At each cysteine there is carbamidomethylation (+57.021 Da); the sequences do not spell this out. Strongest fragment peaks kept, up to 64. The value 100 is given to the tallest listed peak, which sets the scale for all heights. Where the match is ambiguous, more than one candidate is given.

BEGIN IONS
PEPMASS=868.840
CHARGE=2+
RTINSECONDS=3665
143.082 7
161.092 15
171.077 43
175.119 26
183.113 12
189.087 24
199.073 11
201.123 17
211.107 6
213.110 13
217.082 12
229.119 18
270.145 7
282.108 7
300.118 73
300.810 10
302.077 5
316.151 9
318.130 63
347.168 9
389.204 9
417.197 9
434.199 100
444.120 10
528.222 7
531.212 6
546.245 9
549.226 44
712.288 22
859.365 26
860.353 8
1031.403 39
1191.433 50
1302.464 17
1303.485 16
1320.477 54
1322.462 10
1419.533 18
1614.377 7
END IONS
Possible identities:
- TSEVECGDFYN(+0.98)SGDR [99%]
Chemical formula: C70H101N19O31S; Intensity explained: 89%; Backbone bonds with an ion: 11 of 14; Protein: medium-chain acyl-CoA ligase (Acsm1, A0A0G2K125); Protein positions: 519-533; Observed mass: 1735.665 Da; Stretches of unproven order: T1-S2, G7-D8, G13-D14
What each peak is: 161.092 [a2], 171.077 [b2-H2O], 175.119 [y1], 189.087 [b2], 199.073 [internal SE-H2O], 201.123 [internal EV-CO], 211.107 [internal EV-H2O], 217.082 [internal SE], 229.119 [internal EV], 300.118 [b3-H2O], 316.151 [internal SEV], 318.130 [b3], 347.168 [y3], 389.204 [a4], 417.197 [b4], 434.199 [y4], 528.222 [b5-H2O], 531.212 [y5-H2O], 546.245 [b5], 549.226 [y5], 712.288 [y6], 859.365 [y7], 1031.403 [y9], 1191.433 [y10], 1302.464 [y11-H2O], 1303.485 [b11], 1320.477 [y11], 1419.533 [y12]

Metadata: Sampled organism(s): Rattus norvegicus. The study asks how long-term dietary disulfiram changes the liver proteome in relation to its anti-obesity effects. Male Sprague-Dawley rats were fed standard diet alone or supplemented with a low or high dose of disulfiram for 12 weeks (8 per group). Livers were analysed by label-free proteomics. Recorded for this sample: strain: Sprague-Dawley; material: liver; treatment: disulfiram; dose: 100 mg/kg body weight; medium: standard diet; time: 12 weeks. Proteolysis: trypsin. Peptides were fragmented with HCD and the spectra were recorded on Q Exactive.